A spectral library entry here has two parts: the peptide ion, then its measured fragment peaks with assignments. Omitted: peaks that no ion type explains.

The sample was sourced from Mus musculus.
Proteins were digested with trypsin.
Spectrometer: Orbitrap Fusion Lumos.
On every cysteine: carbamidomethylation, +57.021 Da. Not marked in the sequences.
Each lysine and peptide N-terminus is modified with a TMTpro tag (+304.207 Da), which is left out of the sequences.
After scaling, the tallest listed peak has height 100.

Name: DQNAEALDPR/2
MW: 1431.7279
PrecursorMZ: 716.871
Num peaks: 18
112.087 2 R-NH3 immonium
157.108 1 y1-H2O
158.092 3 y1-NH3
175.119 26 y1
254.161 4 y2-H2O
255.145 10 y2-NH3
272.171 100 y2
305.214 2 whole tag
420.241 7 b1
548.299 4 b2
634.347 1 a3
662.342 5 b3
705.384 1 a4
733.378 3 b4
834.426 1 a5
862.420 5 b5
933.457 3 b6
1161.567 4 b8
Probability correct: 99%